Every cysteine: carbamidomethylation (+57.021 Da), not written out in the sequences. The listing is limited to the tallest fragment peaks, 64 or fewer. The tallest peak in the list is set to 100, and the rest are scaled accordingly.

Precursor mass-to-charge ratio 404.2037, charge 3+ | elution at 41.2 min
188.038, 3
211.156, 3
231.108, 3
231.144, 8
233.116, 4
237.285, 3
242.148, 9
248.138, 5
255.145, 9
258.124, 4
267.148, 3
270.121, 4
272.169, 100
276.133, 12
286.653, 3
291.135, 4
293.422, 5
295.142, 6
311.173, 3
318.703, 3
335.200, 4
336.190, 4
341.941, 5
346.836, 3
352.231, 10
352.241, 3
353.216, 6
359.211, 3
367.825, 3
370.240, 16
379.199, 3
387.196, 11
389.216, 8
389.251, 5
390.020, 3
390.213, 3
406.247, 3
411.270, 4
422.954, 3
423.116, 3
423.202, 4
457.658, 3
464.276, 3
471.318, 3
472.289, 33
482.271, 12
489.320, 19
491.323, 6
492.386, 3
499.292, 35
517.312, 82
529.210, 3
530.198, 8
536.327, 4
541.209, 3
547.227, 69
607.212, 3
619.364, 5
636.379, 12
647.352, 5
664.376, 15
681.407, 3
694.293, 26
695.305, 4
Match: KLQFFCDPR
ID confidence: confident
Modifications: only the fixed ones | Formula: C55H83N15O14S | Monoisotopic mass: 1209.5965 Da | Measured neutral mass: 1209.589 Da | Order not shown by the fragments: K1-Q3, P8-R9
What each peak is:
LQ internal: 242.15
QF-CO internal: 248.14
y2-NH3: 255.15
FF-CO internal: 267.15
y2: 272.17
QF internal: 276.13
FF internal: 295.14
b3-H2O: 352.23
b3-NH3: 353.22
b3: 370.24
y3: 387.20
LQF internal: 389.22
QFF internal: 423.20
b4-H2O: 499.29
b4: 517.31
y4-H2O: 529.21
y4-NH3: 530.20
y4: 547.23
a5: 636.38
b5-NH3: 647.35
b5: 664.38
y5: 694.29

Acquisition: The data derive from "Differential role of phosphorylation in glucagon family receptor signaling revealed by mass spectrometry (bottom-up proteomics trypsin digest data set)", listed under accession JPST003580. Sample species: Homo sapiens. Experimental condition: strain: FreeStyle 293-F; material: cells; treatment: biotinylated GCGR agonist; dose: 1 µM; time: 10 min. enzyme=trypsin.